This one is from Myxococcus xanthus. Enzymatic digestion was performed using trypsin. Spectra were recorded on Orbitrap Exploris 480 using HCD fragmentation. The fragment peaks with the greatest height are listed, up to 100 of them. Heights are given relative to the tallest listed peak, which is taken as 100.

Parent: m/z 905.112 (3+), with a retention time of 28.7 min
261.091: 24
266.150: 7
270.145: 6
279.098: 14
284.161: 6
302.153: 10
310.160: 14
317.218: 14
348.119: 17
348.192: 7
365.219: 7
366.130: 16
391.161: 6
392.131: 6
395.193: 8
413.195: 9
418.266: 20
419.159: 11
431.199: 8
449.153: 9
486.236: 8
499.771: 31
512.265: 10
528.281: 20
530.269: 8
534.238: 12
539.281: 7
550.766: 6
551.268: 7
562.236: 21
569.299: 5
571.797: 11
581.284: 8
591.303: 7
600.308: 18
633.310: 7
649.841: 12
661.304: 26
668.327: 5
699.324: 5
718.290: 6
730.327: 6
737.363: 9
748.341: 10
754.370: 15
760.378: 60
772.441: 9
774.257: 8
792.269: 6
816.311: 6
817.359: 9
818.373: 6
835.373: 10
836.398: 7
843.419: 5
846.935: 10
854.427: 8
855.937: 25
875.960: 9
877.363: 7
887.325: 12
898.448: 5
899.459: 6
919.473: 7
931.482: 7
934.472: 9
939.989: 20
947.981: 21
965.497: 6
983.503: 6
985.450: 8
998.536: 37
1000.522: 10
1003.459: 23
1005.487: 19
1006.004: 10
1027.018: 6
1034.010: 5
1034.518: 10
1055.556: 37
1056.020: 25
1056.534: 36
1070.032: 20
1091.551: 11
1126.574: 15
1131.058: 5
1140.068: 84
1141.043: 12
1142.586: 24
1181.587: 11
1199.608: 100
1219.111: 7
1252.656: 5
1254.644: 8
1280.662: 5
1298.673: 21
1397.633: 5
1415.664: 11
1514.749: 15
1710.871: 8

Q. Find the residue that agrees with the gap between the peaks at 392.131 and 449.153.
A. The residue mass of glycine (G) is 57.021, which matches the gap of 57.022.

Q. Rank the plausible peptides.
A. MEMGLVSSPAPVSEVGSGPEK(bio)TIGK
Match probability: 90%

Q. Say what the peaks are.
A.
317.218 y3
418.266 y4
772.441 y5
998.536 y7
499.771 y7++
1055.556 y8
528.281 y8++
1142.586 y9
571.797 y9++
1199.608 y10
600.308 y10++
1298.673 y11
649.841 y11++
1710.871 y15
855.937 y15++
939.989 y17++
983.503 y18++
1027.018 y19++
261.091 b2
392.131 b3
449.153 b4
562.236 b5
661.304 b6
748.341 b7
835.373 b8
1003.459 b10
1415.664 b14
591.303 y10-H2O++
1280.662 y11-H2O
846.935 y15-H2O++
730.327 b7-H2O
817.359 b8-H2O
985.450 b10-H2O
1397.633 b14-H2O
534.238 a5
633.310 a6
266.150 int(PAP)
284.161 int(PVS)
302.153 int(MGL)
365.219 int(PAPV)
431.199 int(EMGL)

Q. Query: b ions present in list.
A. b2, b3, b4, b5, b6, b7, b8, b10 and b14.

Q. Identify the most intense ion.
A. The ion y10 accounts for m/z 1199.608: the last 10 residues (GSGPEKTIGK), charge 1+.